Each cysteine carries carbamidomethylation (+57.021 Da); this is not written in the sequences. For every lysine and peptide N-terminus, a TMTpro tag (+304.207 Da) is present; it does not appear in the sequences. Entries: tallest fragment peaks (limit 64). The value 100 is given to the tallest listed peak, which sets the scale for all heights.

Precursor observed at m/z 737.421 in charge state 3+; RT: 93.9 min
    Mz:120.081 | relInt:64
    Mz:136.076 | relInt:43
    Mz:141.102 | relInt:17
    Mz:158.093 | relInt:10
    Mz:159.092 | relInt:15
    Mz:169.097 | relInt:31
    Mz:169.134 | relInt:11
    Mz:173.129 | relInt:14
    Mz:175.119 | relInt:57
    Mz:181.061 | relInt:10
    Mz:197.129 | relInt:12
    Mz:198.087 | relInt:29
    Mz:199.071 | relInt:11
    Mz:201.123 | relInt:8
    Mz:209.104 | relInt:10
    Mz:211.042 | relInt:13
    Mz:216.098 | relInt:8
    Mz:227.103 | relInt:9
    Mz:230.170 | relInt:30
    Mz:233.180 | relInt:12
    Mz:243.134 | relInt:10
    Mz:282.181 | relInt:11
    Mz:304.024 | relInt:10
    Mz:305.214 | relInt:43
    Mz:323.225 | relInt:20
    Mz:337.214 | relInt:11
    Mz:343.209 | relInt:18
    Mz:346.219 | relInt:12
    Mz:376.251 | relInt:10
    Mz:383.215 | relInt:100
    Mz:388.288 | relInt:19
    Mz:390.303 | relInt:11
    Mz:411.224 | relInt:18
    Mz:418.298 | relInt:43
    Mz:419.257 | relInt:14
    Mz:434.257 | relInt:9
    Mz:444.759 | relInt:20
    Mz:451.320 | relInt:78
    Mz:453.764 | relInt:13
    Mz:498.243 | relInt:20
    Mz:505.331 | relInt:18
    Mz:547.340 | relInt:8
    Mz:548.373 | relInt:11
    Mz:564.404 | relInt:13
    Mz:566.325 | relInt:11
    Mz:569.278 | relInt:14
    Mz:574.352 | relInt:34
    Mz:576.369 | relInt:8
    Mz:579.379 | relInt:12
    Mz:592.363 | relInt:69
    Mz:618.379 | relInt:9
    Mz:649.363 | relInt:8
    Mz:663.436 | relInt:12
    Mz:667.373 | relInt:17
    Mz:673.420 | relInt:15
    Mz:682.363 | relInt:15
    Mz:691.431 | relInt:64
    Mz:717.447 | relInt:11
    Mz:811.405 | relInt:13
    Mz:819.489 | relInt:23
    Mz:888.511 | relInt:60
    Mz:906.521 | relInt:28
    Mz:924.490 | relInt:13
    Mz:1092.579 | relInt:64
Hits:
1) ISSVQSIVPALEIAN[+0.9840]AHR - 99%
Bonds covered: 14 of 17; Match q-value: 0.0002; Order taken from the database: I7-V8, P9-A10, A16-H17
Assigned peaks:
- 383.215: y3
- 592.363: b3
- 1092.579: y10
- 691.431: b4
- 888.511: b6-H2O
- 175.119: y1
- 305.214: whole tag
- 418.298: b1
- 574.352: b3-H2O
- 169.097: internal PA
- 198.087: internal QS-H2O
- 906.521: b6
- 819.489: b5
- 498.243: y4
- 505.331: b2
- 411.224: internal PALE
- 141.102: internal PA-CO
- 673.420: b4-H2O
- 682.363: y6
- 173.129: internal SI-CO
- 569.278: y5
- 811.405: y7
- 924.490: y8
- 663.436: a4
- 197.129: internal VP
- 282.181: internal PAL
- 169.134: internal VP-CO
- 390.303: a1
- 158.093: y1-NH3
- 209.104: internal AH
- 243.134: internal LE
- 216.098: internal QS
- 201.123: internal SI

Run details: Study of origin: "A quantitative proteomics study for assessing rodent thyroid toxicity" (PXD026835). Material from Rattus norvegicus was analysed. The sample: strain: Wistar (RjHan:WI), male; material: liver; fraction: 2. The digesting enzyme was trypsin. Peptides were fragmented with HCD and the spectra were recorded on Q Exactive HF.